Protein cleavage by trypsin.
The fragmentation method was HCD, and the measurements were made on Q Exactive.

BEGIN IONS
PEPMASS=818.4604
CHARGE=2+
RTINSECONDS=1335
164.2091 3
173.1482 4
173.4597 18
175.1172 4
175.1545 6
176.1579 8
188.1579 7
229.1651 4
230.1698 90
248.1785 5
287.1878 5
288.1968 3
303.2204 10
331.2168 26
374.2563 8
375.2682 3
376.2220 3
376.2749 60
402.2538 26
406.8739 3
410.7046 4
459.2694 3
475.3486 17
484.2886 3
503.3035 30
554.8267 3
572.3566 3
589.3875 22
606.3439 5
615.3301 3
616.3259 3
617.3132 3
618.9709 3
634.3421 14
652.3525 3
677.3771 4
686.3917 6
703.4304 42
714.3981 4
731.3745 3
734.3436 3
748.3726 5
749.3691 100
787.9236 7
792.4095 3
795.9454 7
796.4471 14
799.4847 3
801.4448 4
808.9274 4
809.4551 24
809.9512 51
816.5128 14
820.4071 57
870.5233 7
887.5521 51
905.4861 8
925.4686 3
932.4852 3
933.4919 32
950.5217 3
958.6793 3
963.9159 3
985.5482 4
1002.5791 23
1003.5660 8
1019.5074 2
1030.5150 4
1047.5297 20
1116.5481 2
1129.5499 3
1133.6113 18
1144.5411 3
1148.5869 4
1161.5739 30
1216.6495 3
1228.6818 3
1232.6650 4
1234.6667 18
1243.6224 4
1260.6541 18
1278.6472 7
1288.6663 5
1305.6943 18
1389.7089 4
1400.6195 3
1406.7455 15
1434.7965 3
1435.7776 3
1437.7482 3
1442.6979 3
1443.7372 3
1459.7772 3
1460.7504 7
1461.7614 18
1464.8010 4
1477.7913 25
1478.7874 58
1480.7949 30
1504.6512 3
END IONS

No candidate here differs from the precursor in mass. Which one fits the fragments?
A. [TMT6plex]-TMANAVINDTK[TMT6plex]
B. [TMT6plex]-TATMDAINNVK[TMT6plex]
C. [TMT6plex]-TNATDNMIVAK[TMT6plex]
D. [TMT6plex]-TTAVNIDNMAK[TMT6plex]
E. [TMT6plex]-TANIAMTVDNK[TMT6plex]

B = [TMT6plex]-TATMDAINNVK[TMT6plex]. Totals of matched b and y ions: 4 for A, 20 for B, 4 for C, 6 for D and 6 for E.

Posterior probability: 0.99
Ions assigned: y1 (376.2749), y2 (475.3486), y3 (589.3875), y4 (703.4304), y5 (816.5128), y6 (887.5521), y7 (1002.5791), y8 (1133.6113), y9 (1234.6667), y10 (1305.6943), b1 (331.2168), b2 (402.2538), b3 (503.3035), b4 (634.3421), b5 (749.3691), b6 (820.4071), b7 (933.4919), b8 (1047.5297), b9 (1161.5739), b10 (1260.6541), y3-NH3 (572.3566), y5-NH3 (799.4847), y6-NH3 (870.5233), y7-NH3 (985.5482), y9-H2O (1216.6495), y10-NH3 (1288.6663), b4-H2O (616.3259), b8-NH3 (1030.5150), b9-NH3 (1144.5411), b10-NH3 (1243.6224), a1 (303.2204), a2 (374.2563), a4 (606.3439), a6 (792.4095), p-H2O++ (809.4551), p-NH3++ (809.9512), intact tag (230.1698)